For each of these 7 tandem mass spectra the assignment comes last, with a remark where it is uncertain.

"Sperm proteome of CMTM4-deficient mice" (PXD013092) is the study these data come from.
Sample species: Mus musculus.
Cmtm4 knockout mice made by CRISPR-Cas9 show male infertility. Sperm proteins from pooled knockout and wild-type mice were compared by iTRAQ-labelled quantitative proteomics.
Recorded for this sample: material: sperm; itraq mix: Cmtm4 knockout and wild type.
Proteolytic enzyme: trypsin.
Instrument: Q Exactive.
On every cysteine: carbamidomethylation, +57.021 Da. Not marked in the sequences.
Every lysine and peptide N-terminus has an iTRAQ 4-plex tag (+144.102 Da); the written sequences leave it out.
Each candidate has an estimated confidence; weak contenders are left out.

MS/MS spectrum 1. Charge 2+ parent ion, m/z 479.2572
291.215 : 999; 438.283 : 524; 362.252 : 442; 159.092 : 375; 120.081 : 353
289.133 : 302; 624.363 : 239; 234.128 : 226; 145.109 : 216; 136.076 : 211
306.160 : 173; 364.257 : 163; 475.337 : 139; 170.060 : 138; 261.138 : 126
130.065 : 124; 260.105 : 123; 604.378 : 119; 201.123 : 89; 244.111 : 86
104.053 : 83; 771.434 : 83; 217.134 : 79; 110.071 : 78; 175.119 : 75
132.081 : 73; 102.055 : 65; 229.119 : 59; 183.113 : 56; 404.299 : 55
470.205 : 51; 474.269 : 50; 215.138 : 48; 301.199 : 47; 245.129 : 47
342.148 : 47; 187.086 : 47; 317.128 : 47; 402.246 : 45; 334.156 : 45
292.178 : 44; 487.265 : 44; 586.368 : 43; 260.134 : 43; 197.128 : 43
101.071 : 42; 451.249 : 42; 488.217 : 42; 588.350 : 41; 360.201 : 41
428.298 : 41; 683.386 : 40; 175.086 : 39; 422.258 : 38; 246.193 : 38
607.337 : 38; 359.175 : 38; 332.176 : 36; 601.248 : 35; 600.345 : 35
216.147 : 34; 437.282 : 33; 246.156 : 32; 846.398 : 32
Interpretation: not identified
Observed mass: 956.500 Da

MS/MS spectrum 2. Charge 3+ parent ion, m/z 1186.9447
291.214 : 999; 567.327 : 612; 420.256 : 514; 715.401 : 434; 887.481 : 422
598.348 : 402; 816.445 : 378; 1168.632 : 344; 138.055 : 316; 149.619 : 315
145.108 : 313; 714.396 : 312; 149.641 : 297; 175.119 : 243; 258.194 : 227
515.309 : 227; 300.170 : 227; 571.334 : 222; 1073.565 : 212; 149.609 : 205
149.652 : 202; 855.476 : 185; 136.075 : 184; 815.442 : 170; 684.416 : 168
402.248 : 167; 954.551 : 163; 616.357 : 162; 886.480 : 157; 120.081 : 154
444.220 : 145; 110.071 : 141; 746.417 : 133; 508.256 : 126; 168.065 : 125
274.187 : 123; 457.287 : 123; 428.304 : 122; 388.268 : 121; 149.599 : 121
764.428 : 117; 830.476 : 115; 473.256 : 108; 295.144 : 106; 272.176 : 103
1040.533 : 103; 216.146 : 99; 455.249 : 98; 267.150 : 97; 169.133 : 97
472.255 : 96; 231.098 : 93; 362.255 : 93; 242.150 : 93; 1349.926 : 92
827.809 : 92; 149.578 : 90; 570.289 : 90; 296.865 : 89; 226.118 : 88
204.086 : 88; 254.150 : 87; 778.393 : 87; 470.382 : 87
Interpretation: not identified
Observed mass: 3557.812 Da

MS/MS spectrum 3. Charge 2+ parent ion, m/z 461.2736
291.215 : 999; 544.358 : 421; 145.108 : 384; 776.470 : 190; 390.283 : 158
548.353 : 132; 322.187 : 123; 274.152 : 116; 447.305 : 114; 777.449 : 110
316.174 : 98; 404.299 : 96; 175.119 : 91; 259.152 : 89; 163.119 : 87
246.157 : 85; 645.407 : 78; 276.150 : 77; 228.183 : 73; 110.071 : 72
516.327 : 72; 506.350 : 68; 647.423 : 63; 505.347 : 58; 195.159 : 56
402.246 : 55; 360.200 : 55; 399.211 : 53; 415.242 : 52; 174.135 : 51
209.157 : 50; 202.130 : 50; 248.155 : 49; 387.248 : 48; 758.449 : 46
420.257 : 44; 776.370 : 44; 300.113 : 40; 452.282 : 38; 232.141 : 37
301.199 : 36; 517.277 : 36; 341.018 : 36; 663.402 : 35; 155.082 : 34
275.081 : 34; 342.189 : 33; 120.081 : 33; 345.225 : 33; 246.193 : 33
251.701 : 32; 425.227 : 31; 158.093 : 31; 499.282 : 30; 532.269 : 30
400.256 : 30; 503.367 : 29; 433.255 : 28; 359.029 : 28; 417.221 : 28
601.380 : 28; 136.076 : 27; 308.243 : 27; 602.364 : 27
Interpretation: no peptide assigned
Observed mass: 920.533 Da

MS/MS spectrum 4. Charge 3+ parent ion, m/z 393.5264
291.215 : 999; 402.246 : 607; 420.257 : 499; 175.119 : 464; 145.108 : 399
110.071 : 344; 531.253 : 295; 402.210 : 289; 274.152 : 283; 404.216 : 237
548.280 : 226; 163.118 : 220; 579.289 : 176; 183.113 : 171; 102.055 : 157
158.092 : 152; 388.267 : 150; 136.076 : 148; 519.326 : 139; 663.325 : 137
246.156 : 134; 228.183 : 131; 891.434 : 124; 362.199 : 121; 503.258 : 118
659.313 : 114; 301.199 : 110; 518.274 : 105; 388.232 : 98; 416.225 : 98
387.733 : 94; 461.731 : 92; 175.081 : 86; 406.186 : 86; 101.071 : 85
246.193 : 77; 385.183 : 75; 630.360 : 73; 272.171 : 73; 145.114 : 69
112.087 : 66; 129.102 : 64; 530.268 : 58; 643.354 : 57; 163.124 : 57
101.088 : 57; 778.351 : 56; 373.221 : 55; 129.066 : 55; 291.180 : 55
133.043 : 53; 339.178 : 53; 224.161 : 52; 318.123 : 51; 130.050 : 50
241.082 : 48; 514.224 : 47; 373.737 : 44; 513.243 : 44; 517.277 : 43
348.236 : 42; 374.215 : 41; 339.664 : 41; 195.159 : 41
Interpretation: no peptide assigned
Observed mass: 1177.557 Da

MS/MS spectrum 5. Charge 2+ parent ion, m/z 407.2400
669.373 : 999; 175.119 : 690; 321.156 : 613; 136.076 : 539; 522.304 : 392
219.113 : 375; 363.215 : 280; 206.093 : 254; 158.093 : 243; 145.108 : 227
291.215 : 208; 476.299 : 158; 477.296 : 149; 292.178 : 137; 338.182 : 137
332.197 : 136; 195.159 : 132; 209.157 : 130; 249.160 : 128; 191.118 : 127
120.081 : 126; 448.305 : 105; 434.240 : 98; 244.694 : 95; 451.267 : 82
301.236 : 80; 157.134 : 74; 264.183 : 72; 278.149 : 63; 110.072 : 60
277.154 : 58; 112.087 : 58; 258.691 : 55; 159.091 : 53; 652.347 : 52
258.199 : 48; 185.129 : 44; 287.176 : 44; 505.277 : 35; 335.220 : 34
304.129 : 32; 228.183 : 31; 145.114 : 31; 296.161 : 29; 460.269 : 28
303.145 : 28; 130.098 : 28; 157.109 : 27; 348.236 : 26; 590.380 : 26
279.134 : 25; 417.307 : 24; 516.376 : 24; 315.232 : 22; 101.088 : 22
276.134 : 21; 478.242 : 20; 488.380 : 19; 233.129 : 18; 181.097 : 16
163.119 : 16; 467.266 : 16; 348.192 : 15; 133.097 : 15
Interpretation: no confident match
Observed mass: 812.465 Da

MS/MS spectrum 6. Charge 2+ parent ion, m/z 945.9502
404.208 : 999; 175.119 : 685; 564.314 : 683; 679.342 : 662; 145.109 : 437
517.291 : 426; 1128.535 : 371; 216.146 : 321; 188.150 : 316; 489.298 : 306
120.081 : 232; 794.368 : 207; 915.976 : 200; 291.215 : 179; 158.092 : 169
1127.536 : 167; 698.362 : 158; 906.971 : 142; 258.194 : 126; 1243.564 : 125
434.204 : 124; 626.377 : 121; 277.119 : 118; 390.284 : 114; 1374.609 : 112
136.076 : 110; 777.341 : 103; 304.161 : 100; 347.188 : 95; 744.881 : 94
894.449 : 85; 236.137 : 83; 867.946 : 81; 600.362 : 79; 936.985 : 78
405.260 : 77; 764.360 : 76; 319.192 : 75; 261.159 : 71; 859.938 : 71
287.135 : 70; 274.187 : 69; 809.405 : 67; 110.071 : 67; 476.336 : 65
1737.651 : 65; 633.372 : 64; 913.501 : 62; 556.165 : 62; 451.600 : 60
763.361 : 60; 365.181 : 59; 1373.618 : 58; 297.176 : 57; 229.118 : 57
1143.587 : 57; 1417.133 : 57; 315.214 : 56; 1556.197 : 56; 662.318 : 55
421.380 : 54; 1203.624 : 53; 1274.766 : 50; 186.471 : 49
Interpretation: unidentified
Observed mass: 1889.886 Da

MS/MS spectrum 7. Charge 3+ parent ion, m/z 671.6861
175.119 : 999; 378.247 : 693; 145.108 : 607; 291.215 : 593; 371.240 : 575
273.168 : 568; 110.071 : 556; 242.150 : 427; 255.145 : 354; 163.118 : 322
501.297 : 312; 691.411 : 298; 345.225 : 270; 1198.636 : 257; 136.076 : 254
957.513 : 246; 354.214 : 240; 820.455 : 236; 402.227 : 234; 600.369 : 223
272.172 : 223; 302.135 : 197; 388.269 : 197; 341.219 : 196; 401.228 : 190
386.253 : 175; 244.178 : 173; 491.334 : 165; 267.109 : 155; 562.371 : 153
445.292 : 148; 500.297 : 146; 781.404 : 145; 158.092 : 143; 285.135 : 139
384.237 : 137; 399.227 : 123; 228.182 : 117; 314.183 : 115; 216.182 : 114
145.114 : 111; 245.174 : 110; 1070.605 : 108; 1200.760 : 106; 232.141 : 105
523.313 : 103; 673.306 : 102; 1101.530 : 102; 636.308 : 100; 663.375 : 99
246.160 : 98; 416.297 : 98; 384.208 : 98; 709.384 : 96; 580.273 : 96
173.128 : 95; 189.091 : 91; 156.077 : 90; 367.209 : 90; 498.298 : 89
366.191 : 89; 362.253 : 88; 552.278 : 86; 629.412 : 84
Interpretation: no confident match
Observed mass: 2012.036 Da